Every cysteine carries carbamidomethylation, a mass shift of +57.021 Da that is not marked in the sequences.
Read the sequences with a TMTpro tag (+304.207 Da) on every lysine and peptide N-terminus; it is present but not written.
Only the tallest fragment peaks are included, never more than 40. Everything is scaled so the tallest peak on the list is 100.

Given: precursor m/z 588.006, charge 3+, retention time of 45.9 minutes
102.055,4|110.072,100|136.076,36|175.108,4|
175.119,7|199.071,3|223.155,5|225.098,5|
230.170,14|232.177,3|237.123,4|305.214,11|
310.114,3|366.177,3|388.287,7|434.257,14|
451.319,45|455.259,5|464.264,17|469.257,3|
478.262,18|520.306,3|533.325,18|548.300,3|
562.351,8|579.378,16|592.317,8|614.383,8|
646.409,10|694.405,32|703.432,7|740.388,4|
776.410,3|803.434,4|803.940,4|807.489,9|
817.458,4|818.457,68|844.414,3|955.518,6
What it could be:
1. EVLGDHIDQK [almost certain, 99%]
Modified residues: only the fixed ones | Elemental formula: C65[13C]14H130N16[15N]4O24 | Bond coverage: 9 of 9
Labelled peaks: imm E = 102.055 | imm H = 110.072 | whole tag = 305.214 | int(GDH) = 310.114 | int(DHI) = 366.177 | b_1 = 434.257 | y_1 = 451.319 | y_5-17^2 = 464.264 | b_6-18^2 = 469.257 | b_6^2 = 478.262 | b_2 = 533.325 | y_2-17 = 562.351 | y_2 = 579.378 | b_8^2 = 592.317 | b_3 = 646.409 | y_3 = 694.405 | b_4 = 703.432 | y_4 = 807.489 | b_5 = 818.457 | b_6 = 955.518

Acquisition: Sample source (organism): Arabidopsis thaliana. Conditions of this sample: material: seedlings; medium: MS solid medium. Enzymatic digestion was performed using trypsin. The measurements used Q Exactive HF as the mass spectrometer and HCD for fragmentation.